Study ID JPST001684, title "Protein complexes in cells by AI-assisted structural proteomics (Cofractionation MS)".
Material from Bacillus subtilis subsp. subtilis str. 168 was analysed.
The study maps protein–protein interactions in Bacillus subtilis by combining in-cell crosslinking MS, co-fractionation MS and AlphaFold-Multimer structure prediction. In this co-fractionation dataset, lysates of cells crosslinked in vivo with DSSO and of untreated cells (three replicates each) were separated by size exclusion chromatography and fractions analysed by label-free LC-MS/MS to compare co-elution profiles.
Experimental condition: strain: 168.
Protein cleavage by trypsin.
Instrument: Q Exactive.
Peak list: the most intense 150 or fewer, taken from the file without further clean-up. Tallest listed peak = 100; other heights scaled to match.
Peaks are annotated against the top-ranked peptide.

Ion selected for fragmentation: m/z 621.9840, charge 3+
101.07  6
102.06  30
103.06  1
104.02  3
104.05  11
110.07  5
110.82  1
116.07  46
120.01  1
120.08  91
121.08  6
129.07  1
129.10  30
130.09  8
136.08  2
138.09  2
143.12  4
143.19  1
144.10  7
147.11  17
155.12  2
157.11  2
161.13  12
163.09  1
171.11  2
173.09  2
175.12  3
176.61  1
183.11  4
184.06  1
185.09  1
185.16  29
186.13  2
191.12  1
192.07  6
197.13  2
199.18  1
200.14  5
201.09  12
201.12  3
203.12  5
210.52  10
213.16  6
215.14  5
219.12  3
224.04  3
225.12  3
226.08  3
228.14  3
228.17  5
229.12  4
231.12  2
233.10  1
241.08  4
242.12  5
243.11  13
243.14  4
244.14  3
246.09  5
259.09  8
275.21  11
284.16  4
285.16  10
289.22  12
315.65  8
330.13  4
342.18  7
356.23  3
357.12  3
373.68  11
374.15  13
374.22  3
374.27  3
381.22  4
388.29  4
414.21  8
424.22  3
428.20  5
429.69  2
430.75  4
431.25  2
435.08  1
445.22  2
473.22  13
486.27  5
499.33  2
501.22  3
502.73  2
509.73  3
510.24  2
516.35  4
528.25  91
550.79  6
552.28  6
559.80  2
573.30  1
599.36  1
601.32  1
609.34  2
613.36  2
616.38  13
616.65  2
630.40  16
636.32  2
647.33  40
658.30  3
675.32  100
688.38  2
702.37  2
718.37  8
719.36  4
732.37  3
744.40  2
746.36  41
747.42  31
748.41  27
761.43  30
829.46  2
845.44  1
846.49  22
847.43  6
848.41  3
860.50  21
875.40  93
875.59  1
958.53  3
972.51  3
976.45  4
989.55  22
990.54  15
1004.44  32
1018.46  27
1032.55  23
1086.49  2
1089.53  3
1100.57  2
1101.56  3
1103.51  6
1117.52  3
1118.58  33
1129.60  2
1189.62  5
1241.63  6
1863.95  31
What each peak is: 147.11 -> y1; 289.22 -> y2; 388.29 -> y3; 516.35 -> y4; 630.40 -> y5; 761.43 -> y6; 381.22 -> y6^2; 860.50 -> y7; 430.75 -> y7^2; 989.55 -> y8; 1118.58 -> y9; 559.80 -> y9^2; 1189.62 -> y10; 285.16 -> b2; 414.21 -> b3; 528.25 -> b4; 675.32 -> b5; 746.36 -> b6; 373.68 -> b6^2; 875.40 -> b7; 1004.44 -> b8; 502.73 -> b8^2; 1103.51 -> b9; 129.10 -> y1-18; 130.09 -> y1-17; 499.33 -> y4-17; 613.36 -> y5-17; 744.40 -> y6-17; 972.51 -> y8-17; 486.27 -> y8-18^2; 1100.57 -> y9-18; 1101.56 -> y9-17; 550.79 -> y9-18^2; 510.24 -> b4-18; 658.30 -> b5-17; 429.69 -> b7-17^2; 1086.49 -> b9-17; 647.33 -> a5; 976.45 -> a8; 1863.95 -> parent; 173.09 -> internal AE-28; 200.14 -> internal QV-28; 201.09 -> internal AE; 201.12 -> internal EV-28; 203.12 -> internal VM-28; 228.14 -> internal QV; 229.12 -> internal EV; 231.12 -> internal VM; 241.08 -> internal EE-18; 243.11 -> internal NQ; 246.09 -> internal MN; 259.09 -> internal EE; 330.13 -> internal AEE; 342.18 -> internal NQV; 473.22 -> internal VMNQ; 101.07 -> imm Q; 102.06 -> imm E; 104.05 -> imm M; 120.08 -> imm F; 121.08 -> imm F isotope
Possible sequences:
#1 RQENFAEEVMNQVK(me)K (prob. 80%)
#2 RQENFAEEVMNQVKK(me) (prob. 5%)
#3 none of these (prob. 15%)
These differ only in where the modification sits.